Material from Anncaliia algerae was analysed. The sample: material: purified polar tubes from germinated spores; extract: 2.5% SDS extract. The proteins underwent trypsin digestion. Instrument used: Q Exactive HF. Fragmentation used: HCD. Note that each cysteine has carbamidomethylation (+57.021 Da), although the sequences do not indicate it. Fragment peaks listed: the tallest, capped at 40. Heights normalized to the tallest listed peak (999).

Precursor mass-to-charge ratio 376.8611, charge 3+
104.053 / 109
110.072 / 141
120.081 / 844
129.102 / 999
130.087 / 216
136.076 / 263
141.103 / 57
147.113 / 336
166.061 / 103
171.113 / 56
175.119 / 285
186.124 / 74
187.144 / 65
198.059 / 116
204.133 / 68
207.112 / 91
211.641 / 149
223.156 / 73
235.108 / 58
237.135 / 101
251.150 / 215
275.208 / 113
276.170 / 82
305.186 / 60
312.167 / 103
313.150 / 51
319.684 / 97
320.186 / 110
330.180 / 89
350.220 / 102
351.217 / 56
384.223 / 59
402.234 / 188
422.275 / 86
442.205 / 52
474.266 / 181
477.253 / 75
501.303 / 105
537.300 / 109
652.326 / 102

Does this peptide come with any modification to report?
The answer is no.

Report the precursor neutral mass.
1127.561 Da [(m/z − 1.00728) × 3].

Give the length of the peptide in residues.
Peptide length = 10 residues.

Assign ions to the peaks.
{"y1 +K": 147.113, "y2 +K": 275.208, "y3 +F": 422.275, "y3++": 211.641, "y4 +D": 537.300, "y5 +D": 652.326, "b2 +KG": 186.124, "b4 +GS": 330.180, "b5 +F": 477.253, "y1-H2O": 129.102, "y1-NH3": 130.087, "b4-H2O": 312.167, "b4-NH3": 313.150, "imm. F": 120.081}

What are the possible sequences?
KGGSFDDFKK (high, 99%)

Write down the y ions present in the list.
y1, y2, y3, y4 and y5.

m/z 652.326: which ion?
The peak at m/z 652.326 is assigned to y5, which represents the last 5 residues (DDFKK), charge 1+.